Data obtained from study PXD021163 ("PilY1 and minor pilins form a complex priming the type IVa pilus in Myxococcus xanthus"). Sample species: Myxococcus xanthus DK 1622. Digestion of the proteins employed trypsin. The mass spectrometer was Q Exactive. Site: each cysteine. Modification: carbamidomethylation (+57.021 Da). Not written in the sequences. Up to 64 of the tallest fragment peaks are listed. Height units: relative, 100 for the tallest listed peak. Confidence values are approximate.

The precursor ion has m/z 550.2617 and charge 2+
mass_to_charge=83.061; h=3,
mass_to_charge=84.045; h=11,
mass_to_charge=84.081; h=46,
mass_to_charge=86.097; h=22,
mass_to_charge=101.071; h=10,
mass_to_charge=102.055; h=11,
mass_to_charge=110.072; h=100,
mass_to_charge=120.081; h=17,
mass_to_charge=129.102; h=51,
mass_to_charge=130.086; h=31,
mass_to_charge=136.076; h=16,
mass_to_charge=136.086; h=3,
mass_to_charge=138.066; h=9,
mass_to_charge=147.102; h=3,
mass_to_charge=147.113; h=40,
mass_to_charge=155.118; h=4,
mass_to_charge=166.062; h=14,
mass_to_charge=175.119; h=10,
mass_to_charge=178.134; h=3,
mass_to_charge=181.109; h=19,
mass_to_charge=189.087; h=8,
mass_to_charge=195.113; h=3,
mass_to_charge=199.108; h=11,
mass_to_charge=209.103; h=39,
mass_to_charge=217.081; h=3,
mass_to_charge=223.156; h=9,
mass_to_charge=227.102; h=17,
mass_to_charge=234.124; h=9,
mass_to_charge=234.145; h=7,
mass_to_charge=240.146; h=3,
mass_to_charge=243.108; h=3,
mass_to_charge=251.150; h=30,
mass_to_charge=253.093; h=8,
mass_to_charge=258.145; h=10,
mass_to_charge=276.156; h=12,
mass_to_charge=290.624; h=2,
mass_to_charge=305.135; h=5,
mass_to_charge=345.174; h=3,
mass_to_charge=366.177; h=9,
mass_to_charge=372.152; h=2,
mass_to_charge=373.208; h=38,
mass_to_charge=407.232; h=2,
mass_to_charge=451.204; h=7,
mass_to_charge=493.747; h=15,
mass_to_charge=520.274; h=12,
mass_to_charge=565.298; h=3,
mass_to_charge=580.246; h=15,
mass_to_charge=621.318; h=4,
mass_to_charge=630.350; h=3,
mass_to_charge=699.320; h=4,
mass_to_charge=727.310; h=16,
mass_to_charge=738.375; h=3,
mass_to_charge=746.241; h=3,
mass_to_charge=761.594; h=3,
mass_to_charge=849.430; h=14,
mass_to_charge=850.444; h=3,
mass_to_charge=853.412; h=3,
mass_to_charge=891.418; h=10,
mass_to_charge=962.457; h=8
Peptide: HANQEFPEK
Reliability: very strong, 99%
Modified residues: none
Chemical formula: C48H70N14O16
Error: -0.5 ppm
Explained intensity: 70%
Cleavages seen: 7 of 8
From protein: Tetratricopeptide repeat protein (MXAN_2541, Q1D9B3)
Residues: 242-250
Order not shown by the fragments: N3-Q4
Interpreted peaks:
147.113,y1
276.156,y2
373.208,y3
520.274,y4
891.418,y7
962.457,y8
209.103,b2
451.204,b4
580.246,b5
290.624,b5++
727.310,b6
129.102,y1-H2O
130.086,y1-NH3
258.145,y2-H2O
305.135,b3-H2O
181.109,a2
699.320,a6
199.108,internal PE-CO
227.102,internal PE
243.108,internal NQ
372.152,internal NQE
84.045,imm(E-H2O)
84.081,imm(K-NH3)
101.071,imm(Q)
102.055,imm(E)
110.072,imm(H)
120.081,imm(F)
Likely interfering peptide: LHDLASTQSK, 2+, precursor 550.29. Ions: y2 234.145, b2 251.150, b3 366.177, y6 621.318, b7 738.375, y8 849.430